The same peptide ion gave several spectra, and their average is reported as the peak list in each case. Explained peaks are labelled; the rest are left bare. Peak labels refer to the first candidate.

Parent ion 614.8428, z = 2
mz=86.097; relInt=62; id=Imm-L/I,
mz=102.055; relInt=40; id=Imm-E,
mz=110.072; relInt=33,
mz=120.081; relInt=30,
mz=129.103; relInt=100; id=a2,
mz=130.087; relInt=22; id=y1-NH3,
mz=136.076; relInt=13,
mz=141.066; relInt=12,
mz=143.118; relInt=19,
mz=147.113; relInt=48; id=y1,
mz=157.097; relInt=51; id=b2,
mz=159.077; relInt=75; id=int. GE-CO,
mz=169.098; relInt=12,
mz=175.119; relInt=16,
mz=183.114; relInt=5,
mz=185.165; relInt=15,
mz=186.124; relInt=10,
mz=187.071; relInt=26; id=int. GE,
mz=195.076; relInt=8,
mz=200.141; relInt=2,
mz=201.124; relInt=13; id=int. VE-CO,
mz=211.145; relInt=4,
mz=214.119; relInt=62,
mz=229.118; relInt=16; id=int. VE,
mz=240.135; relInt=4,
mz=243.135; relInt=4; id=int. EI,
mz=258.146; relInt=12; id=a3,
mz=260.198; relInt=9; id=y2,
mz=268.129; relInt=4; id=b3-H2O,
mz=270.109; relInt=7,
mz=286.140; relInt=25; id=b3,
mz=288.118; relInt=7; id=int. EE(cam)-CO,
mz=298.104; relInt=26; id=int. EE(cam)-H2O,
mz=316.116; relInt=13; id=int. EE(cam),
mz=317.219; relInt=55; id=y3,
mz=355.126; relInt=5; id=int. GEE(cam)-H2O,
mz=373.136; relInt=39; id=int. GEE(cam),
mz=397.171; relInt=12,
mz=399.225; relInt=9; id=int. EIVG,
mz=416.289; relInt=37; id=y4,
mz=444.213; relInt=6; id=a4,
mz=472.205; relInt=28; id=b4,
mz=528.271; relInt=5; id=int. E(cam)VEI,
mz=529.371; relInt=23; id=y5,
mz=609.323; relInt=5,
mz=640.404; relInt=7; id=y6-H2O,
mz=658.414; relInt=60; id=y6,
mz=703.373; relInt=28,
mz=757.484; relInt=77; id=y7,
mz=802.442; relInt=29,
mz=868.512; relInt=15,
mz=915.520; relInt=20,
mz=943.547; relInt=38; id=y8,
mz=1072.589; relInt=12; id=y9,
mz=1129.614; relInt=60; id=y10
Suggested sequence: VGEE(cam)VEIVGIK 90%; else (cam)-VGEEVEIVGIK 5%
Share of listed intensity explained: 74%
Backbone bonds with an ion: 10 of 10

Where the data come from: Sampled organism(s): Escherichia coli. The spectra were recorded with HCD fragmentation.